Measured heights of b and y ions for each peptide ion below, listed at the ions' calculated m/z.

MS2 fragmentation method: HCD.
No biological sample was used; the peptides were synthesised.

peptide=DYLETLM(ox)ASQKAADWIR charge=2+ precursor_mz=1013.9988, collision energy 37
x = 175.119 h = 3101 assignment = y1
x = 279.098 h = 10000 assignment = b2
x = 288.203 h = 1000 assignment = y2
x = 392.182 h = 3101 assignment = b3
x = 474.282 h = 9102 assignment = y3
x = 521.224 h = 1100 assignment = b4
x = 573.307 h = 200 assignment = y10²⁺
x = 589.309 h = 1600 assignment = y4
x = 622.272 h = 1000 assignment = b5
x = 646.824 h = 400 assignment = y11²⁺
x = 660.346 h = 1700 assignment = y5
x = 731.383 h = 3401 assignment = y6
x = 859.478 h = 3000 assignment = y7
x = 987.537 h = 2100 assignment = y8
x = 1074.569 h = 5898 assignment = y9
x = 1145.606 h = 6802 assignment = y10
x = 1292.642 h = 1000 assignment = y11
x = 1405.726 h = 300 assignment = y12

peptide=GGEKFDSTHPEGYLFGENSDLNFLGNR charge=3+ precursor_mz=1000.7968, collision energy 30
x = 175.119 h = 1169 assignment = y1
x = 244.093 h = 649 assignment = b3
x = 289.162 h = 519 assignment = y2
x = 346.183 h = 5713 assignment = y3
x = 372.188 h = 909 assignment = b4
x = 459.267 h = 3506 assignment = y4
x = 480.215 h = 909 assignment = b9²⁺
x = 519.256 h = 2208 assignment = b5
x = 528.741 h = 260 assignment = b10²⁺
x = 593.262 h = 2467 assignment = b11²⁺
x = 606.336 h = 3247 assignment = y5
x = 621.773 h = 3118 assignment = b12²⁺
x = 634.283 h = 2338 assignment = b6
x = 703.305 h = 6621 assignment = b13²⁺
x = 720.379 h = 5063 assignment = y6
x = 741.852 h = 649 assignment = y13²⁺
x = 759.847 h = 5454 assignment = b14²⁺
x = 798.394 h = 130 assignment = y14²⁺
x = 822.363 h = 1428 assignment = b8
x = 833.463 h = 4934 assignment = y7
x = 861.892 h = 1299 assignment = b16²⁺
x = 926.413 h = 1688 assignment = b17²⁺
x = 948.490 h = 3767 assignment = y8
x = 959.422 h = 10000 assignment = b9
x = 983.434 h = 1169 assignment = b18²⁺
x = 1021.484 h = 3896 assignment = y18²⁺
x = 1026.950 h = 519 assignment = b19²⁺
x = 1035.522 h = 4805 assignment = y9
x = 1084.464 h = 1039 assignment = b20²⁺
x = 1090.014 h = 649 assignment = y19²⁺
x = 1149.565 h = 5972 assignment = y10
x = 1184.054 h = 779 assignment = y21²⁺
x = 1185.517 h = 519 assignment = b11
x = 1198.027 h = 519 assignment = b22²⁺
x = 1241.567 h = 1039 assignment = y22²⁺
x = 1242.539 h = 1039 assignment = b12
x = 1271.562 h = 390 assignment = b23²⁺
x = 1278.607 h = 1948 assignment = y11
x = 1315.101 h = 1948 assignment = y23²⁺
x = 1335.629 h = 8442 assignment = y12
x = 1405.602 h = 909 assignment = b13
x = 1482.697 h = 4675 assignment = y13
x = 1518.686 h = 779 assignment = b14
x = 1595.781 h = 1169 assignment = y14
x = 1665.754 h = 260 assignment = b15
x = 1815.866 h = 130 assignment = y16

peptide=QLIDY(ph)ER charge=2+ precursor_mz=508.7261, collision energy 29
x = 175.119 h = 1400 assignment = y1
x = 242.150 h = 900 assignment = b2
x = 304.162 h = 500 assignment = y2
x = 355.234 h = 100 assignment = b3
x = 388.155 h = 2100 assignment = y5²⁺
x = 547.191 h = 2800 assignment = y3
x = 662.218 h = 10000 assignment = y4
x = 775.302 h = 8101 assignment = y5
x = 888.386 h = 800 assignment = y6

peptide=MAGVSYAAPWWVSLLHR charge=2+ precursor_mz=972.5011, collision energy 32
x = 175.119 h = 600 assignment = y1
x = 203.085 h = 800 assignment = b2
x = 260.106 h = 1500 assignment = b3
x = 312.178 h = 300 assignment = y2
x = 359.175 h = 300 assignment = b4
x = 425.262 h = 300 assignment = y3
x = 446.207 h = 300 assignment = b5
x = 538.346 h = 200 assignment = y4
x = 597.333 h = 400 assignment = y9²⁺
x = 625.378 h = 900 assignment = y5
x = 632.851 h = 100 assignment = y10²⁺
x = 680.307 h = 200 assignment = b7
x = 724.446 h = 700 assignment = y6
x = 910.526 h = 900 assignment = y7
x = 1096.605 h = 400 assignment = y8
x = 1193.658 h = 10000 assignment = y9
x = 1264.695 h = 3301 assignment = y10
x = 1335.732 h = 2600 assignment = y11
x = 1498.795 h = 1300 assignment = y12
x = 1585.827 h = 2300 assignment = y13
x = 1741.917 h = 200 assignment = y15

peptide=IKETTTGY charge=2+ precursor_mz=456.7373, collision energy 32
x = 182.081 h = 10000 assignment = y1
x = 239.103 h = 5601 assignment = y2
x = 242.186 h = 900 assignment = b2
x = 340.150 h = 1000 assignment = y3
x = 371.229 h = 700 assignment = b3
x = 441.198 h = 200 assignment = y4
x = 472.277 h = 400 assignment = b4
x = 573.324 h = 300 assignment = b5
x = 674.372 h = 300 assignment = b6
x = 731.393 h = 400 assignment = b7
x = 799.383 h = 2200 assignment = y7

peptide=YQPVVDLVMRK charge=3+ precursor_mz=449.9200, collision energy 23
x = 292.129 h = 1801 assignment = b2
x = 323.707 h = 100 assignment = y5²⁺
x = 430.755 h = 100 assignment = y7²⁺
x = 434.254 h = 200 assignment = y3
x = 480.289 h = 100 assignment = y8²⁺
x = 528.815 h = 10000 assignment = y9²⁺
x = 533.323 h = 200 assignment = y4
x = 592.845 h = 100 assignment = y10²⁺
x = 646.407 h = 200 assignment = y5
x = 761.434 h = 200 assignment = y6
x = 860.502 h = 400 assignment = y7

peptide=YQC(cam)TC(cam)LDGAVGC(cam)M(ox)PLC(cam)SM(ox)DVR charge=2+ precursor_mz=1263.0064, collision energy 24
x = 175.119 h = 1500 assignment = y1
x = 274.187 h = 2000 assignment = y2
x = 292.129 h = 1400 assignment = b2
x = 389.214 h = 600 assignment = y3
x = 452.160 h = 1300 assignment = b3
x = 536.250 h = 600 assignment = y4
x = 553.208 h = 800 assignment = b4
x = 623.282 h = 1801 assignment = y5
x = 713.238 h = 600 assignment = b5
x = 783.312 h = 3401 assignment = y6
x = 826.322 h = 800 assignment = b6
x = 941.349 h = 2800 assignment = b7
x = 993.449 h = 7002 assignment = y8
x = 998.371 h = 700 assignment = b8
x = 1037.430 h = 400 assignment = y18²⁺
x = 1069.408 h = 2400 assignment = b9
x = 1117.445 h = 2000 assignment = y19²⁺
x = 1140.485 h = 2100 assignment = y9
x = 1168.476 h = 3899 assignment = b10
x = 1181.475 h = 500 assignment = y20²⁺
x = 1225.498 h = 700 assignment = b11
x = 1300.515 h = 800 assignment = y10
x = 1357.537 h = 10000 assignment = y11
x = 1456.605 h = 2700 assignment = y12
x = 1527.642 h = 900 assignment = y13
x = 1532.564 h = 1600 assignment = b13
x = 1584.664 h = 3301 assignment = y14
x = 1699.691 h = 1700 assignment = y15
x = 1742.700 h = 700 assignment = b15
x = 1972.805 h = 600 assignment = y17

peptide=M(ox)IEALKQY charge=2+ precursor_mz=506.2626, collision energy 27
x = 182.081 h = 9653 assignment = y1
x = 261.127 h = 5171 assignment = b2
x = 310.140 h = 2413 assignment = y2
x = 390.169 h = 2759 assignment = b3
x = 415.726 h = 345 assignment = b7²⁺
x = 438.235 h = 4138 assignment = y3
x = 461.206 h = 3447 assignment = b4
x = 551.319 h = 1724 assignment = y4
x = 574.291 h = 2413 assignment = b5
x = 622.356 h = 4138 assignment = y5
x = 702.385 h = 1035 assignment = b6
x = 751.398 h = 10000 assignment = y6
x = 830.444 h = 2413 assignment = b7

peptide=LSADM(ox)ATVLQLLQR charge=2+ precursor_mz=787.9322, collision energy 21
x = 175.119 h = 2400 assignment = y1
x = 201.123 h = 500 assignment = b2
x = 272.160 h = 200 assignment = b3
x = 303.178 h = 4299 assignment = y2
x = 387.187 h = 1400 assignment = b4
x = 416.262 h = 4199 assignment = y3
x = 529.346 h = 4099 assignment = y4
x = 534.223 h = 1600 assignment = b5
x = 594.842 h = 600 assignment = y10²⁺
x = 605.260 h = 2400 assignment = b6
x = 652.356 h = 1200 assignment = y11²⁺
x = 657.404 h = 5698 assignment = y5
x = 687.874 h = 2500 assignment = y12²⁺
x = 706.308 h = 1200 assignment = b7
x = 731.390 h = 1500 assignment = y13²⁺
x = 770.488 h = 10000 assignment = y6
x = 805.376 h = 3201 assignment = b8
x = 869.557 h = 3601 assignment = y7
x = 918.460 h = 1400 assignment = b9
x = 970.604 h = 4199 assignment = y8
x = 1041.641 h = 2300 assignment = y9
x = 1046.519 h = 1200 assignment = b10
x = 1159.603 h = 1200 assignment = b11
x = 1188.677 h = 1100 assignment = y10
x = 1272.687 h = 900 assignment = b12
x = 1303.704 h = 500 assignment = y11
x = 1374.741 h = 300 assignment = y12
x = 1400.745 h = 600 assignment = b13

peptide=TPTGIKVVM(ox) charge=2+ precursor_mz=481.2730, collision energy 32
x = 166.053 h = 8101 assignment = y1
x = 199.108 h = 6099 assignment = b2
x = 265.122 h = 2800 assignment = y2
x = 300.155 h = 600 assignment = b3
x = 349.216 h = 100 assignment = b7²⁺
x = 357.177 h = 600 assignment = b4
x = 364.190 h = 800 assignment = y3
x = 382.223 h = 300 assignment = y7²⁺
x = 398.750 h = 1899 assignment = b8²⁺
x = 430.749 h = 10000 assignment = y8²⁺
x = 470.261 h = 700 assignment = b5
x = 492.285 h = 3201 assignment = y4
x = 605.369 h = 1400 assignment = y5
x = 662.391 h = 7100 assignment = y6
x = 697.424 h = 1100 assignment = b7
x = 763.438 h = 8901 assignment = y7
x = 796.493 h = 1000 assignment = b8
x = 860.491 h = 800 assignment = y8

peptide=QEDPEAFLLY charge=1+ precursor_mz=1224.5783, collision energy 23
x = 295.165 h = 100 assignment = y2
x = 373.135 h = 300 assignment = b3
x = 555.318 h = 400 assignment = y4
x = 599.231 h = 900 assignment = b5
x = 626.355 h = 100 assignment = y5
x = 670.268 h = 3000 assignment = b6
x = 817.336 h = 6001 assignment = b7
x = 852.450 h = 2600 assignment = y7
x = 930.420 h = 9399 assignment = b8
x = 967.477 h = 500 assignment = y8
x = 1043.504 h = 10000 assignment = b9